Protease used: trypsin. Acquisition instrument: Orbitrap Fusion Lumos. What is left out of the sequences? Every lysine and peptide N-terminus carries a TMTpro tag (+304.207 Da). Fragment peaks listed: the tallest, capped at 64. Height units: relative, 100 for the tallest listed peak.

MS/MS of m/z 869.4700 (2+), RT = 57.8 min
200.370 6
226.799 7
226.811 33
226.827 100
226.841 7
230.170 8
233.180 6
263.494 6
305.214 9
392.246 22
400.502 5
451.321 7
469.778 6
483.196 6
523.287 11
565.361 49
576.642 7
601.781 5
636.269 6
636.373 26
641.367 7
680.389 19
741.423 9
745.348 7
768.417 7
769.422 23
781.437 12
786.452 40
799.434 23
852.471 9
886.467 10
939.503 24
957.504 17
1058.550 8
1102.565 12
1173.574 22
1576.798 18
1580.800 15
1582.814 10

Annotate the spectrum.
451.321 -> y1 +K; 565.361 -> y3 +GG; 680.389 -> y4 +N(deam); 781.437 -> y5 +T; 852.471 -> y6 +A; 939.503 -> y7 +S; 1102.565 -> y8 +Y; 392.246 -> b1 +S; 523.287 -> b2 +M; 636.373 -> b3 +L; 799.434 -> b4 +Y; 886.467 -> b5 +S; 957.504 -> b6 +A; 1058.550 -> b7 +T; 1173.574 -> b8 +N(deam); 305.214 -> whole tag

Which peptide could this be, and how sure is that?
SMLYSATN(deam)GGK
P(correct): 0.99

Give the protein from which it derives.
Geranyltranstransferase (yqiD, Q6MR95), residues 43 to 53.

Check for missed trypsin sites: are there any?
Zero missed sites.